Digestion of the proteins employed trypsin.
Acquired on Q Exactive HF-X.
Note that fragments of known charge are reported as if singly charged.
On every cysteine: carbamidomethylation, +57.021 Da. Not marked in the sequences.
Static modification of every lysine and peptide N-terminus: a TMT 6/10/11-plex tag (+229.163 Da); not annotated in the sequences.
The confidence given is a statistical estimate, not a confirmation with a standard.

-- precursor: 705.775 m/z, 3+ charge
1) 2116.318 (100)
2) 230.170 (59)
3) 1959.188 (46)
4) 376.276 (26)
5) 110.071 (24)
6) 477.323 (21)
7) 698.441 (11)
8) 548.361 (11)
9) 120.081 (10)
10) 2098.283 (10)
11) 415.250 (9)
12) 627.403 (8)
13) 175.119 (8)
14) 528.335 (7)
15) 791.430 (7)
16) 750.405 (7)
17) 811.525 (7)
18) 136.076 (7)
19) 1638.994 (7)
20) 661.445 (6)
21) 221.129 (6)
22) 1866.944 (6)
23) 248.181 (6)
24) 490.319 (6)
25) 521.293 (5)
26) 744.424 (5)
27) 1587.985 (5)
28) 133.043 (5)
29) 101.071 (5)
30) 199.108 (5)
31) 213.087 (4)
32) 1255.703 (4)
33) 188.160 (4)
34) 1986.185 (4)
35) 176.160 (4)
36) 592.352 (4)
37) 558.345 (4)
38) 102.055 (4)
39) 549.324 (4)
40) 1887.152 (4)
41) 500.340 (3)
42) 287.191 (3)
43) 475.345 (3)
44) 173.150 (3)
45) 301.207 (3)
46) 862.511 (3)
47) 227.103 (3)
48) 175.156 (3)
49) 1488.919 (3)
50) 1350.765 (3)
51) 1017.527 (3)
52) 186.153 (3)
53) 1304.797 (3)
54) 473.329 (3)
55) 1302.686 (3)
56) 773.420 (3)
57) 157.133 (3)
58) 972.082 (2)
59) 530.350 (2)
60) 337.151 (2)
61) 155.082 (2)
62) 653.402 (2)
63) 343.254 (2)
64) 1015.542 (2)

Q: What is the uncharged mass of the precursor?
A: A neutral mass of 2114.303 Da follows from (m/z − 1.00728) × 3.

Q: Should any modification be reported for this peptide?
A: No, none to report.

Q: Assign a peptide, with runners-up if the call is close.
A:
1. GQIVAILQNKDTK: near certain

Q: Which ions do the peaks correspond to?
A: 101.071 [immonium Q], 230.170 [whole tag], 287.191 [b1], 376.276 [y1], 415.250 [b2], 477.323 [y2], 500.340 [a3], 528.335 [b3], 592.352 [y3], 627.403 [b4], 698.441 [b5], 811.525 [b6], 1304.797 [y7], 1488.919 [y9], 1587.985 [y10], 1638.994 [b11]

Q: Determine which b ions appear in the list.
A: b1, b2, b3, b4, b5, b6 and b11.